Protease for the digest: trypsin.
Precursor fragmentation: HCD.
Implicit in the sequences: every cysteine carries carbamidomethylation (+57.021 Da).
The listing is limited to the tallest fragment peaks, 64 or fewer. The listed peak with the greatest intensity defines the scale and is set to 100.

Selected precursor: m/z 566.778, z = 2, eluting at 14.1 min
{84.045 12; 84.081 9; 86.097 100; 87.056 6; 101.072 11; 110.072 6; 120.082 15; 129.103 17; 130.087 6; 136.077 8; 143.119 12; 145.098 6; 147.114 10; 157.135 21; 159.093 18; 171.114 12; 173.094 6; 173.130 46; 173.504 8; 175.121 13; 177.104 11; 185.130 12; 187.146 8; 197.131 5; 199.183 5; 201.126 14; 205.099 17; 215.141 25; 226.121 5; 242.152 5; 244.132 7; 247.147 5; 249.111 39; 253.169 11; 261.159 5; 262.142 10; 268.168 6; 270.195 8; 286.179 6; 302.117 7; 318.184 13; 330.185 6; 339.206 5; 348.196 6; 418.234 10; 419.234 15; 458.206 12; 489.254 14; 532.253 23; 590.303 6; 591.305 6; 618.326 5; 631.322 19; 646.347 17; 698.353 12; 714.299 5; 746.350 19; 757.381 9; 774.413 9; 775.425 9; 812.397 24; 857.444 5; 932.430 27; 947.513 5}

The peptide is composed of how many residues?
The peptide is 10 residues long.

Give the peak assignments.
175.121 = y1 +R; 532.253 = y5; 631.322 = y6 +V; 746.350 = y7 +D; 932.430 = y8 +W; 201.126 = b2 +TV; 458.206 = y4-NH3; 173.130 = a2; 84.045 = immonium Q-NH3; 101.072 = immonium Q; 159.093 = immonium W

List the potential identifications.
TVWDVGGQDR
Assignment confidence: confident, 99%

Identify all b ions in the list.
b2.

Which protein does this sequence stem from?
ADP-ribosylation factor 1 (ARF1, P11076), residues 64 to 73; it is shared, with other genes numbering 1.